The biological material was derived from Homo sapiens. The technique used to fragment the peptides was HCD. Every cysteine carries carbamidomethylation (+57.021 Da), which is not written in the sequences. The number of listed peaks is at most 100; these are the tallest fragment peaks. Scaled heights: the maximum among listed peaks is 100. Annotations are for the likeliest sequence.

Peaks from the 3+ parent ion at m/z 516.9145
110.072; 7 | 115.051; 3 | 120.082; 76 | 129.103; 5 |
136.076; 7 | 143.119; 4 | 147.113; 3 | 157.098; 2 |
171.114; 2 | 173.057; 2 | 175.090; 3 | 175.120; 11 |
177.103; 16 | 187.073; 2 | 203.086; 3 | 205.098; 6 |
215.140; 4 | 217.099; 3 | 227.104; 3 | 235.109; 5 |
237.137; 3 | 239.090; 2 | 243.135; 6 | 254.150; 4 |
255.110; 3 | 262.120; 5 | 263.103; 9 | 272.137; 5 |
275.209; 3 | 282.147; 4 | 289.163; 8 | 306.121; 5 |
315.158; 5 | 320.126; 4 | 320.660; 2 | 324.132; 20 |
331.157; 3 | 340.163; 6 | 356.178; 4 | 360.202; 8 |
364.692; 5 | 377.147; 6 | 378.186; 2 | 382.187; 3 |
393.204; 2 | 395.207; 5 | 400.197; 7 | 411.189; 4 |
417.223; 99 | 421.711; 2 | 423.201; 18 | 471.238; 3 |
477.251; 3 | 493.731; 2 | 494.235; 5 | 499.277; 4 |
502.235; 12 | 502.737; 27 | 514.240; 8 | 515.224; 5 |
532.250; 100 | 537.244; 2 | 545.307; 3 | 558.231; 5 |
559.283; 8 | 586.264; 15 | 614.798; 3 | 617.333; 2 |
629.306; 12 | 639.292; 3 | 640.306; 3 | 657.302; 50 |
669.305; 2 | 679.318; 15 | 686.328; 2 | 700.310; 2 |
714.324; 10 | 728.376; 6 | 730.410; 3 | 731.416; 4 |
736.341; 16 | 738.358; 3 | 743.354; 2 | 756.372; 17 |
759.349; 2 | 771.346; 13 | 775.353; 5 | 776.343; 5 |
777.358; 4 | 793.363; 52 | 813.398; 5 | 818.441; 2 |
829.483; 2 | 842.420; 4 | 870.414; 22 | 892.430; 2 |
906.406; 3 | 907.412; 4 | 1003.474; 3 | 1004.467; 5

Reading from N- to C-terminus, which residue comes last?
R = arginine.

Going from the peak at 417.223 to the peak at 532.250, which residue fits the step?
A difference of 115.027 is observed; it matches aspartate (D), residue mass 115.027.

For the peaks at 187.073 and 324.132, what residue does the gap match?
A residue mass of 137.059, that of histidine (H), matches the observed gap of 137.059.

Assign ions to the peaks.
175.120 = y1, 289.163 = y2, 360.202 = y3, 417.223 = y4, 532.250 = y5, 679.318 = y6, 340.163 = y6++, 736.341 = y7, 793.363 = y8, 892.430 = y9, 187.073 = b2, 324.132 = b3, 423.201 = b4, 586.264 = b5, 657.302 = b6, 756.372 = b7, 813.398 = b8, 870.414 = b9, 272.137 = y2-NH3, 400.197 = y4-NH3, 514.240 = y5-H2O, 515.224 = y5-NH3, 331.157 = y6-H2O++, 775.353 = y8-H2O, 776.343 = y8-NH3, 306.121 = b3-H2O, 639.292 = b6-H2O, 738.358 = b7-H2O, 395.207 = a4, 629.306 = a6, 728.376 = a7, 842.420 = a9, 115.051 = int. GG, 129.103 = int. VG-CO, 143.119 = int. AV-CO, 157.098 = int. VG, 171.114 = int. AV, 173.057 = int. DG, 177.103 = int. GF-CO, 205.098 = int. GF, 235.109 = int. YA, 237.137 = int. HV, 262.120 = int. GGF, 263.103 = int. FD, 320.126 = int. GFD, 377.147 = int. GGFD, 471.238 = int. HVYA, 110.072 = H immonium, 120.082 = F immonium, 136.076 = Y immonium

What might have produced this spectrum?
GEHVYAVGGFDGANR 99%

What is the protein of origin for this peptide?
Kelch-like protein 10 (KLHL10, Q6JEL2), residues 479 to 493.

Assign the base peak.
m/z 532.250 is identified as y5, representing the last 5 residues (DGANR), charge 1+.